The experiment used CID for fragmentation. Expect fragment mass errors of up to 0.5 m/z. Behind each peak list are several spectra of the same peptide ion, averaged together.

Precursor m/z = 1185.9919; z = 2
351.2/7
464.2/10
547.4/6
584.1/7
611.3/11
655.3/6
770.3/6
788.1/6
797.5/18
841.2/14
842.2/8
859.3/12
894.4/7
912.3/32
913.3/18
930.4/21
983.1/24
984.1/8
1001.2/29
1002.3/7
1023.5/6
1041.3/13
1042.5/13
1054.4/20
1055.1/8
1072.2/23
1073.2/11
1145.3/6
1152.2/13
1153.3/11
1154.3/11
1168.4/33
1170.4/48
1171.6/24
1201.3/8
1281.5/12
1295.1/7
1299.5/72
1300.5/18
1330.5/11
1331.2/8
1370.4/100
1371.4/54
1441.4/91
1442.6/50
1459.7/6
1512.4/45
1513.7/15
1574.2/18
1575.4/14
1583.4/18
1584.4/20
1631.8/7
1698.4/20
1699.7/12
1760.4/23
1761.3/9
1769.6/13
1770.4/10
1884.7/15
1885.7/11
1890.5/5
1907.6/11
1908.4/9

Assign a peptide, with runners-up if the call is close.
EEEVDADAAAAEEEDGEFLGM[+15.9949]K (confident)

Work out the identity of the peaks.
1370.4 is y12, 1441.4 is y13, 1299.5 is y11, 1371.4 is y12 M+1, 1442.6 is y13 M+1, 1170.4 is y10, 1512.4 is y14, 912.3 is y8, 1001.2 is b10, 1171.6 is y10 M+1, 983.1 is b10-H2O, 1072.2 is b11, 1760.4 is b17, 930.4 is b9, 1698.4 is y16, 1054.4 is b11-H2O, 1584.4 is y15 M+1, 1300.5 is y11 M+1, 913.3 is y8 M+1, 1574.2 is b15, 1583.4 is y15, 1884.7 is y18, 841.2 is b8-H2O, 1769.6 is y17, 1152.2 is y10-H2O, 1041.3 is y9, 859.3 is b8, 1073.2 is b11 M+1, 1330.5 is b13, 611.3 is y5, 1907.6 is b18, 1885.7 is y18 M+1, 1770.4 is y17 M+1, 464.2 is y4, 1761.3 is b17 M+1, 1908.4 is b18 M+1, 1201.3 is b12, 984.1 is b10-H2O M+1, 842.2 is b8-H2O M+1, 351.2 is y3, 584.1 is b5-H2O, 1002.3 is b10 M+1, 894.4 is y8-H2O, 788.1 is b7, 655.3 is b6-H2O, 770.3 is b7-H2O, 1890.5 is b18-NH3

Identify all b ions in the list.
b7, b8, b9, b10, b11, b12, b13, b15, b17 and b18.

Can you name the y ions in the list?
y3, y4, y5, y8, y9, y10, y11, y12, y13, y14, y15, y16, y17 and y18.

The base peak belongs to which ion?
The identity of the m/z 1370.4 peak is y12: the last 12 residues (AEEEDGEFLGMK), charge 1+.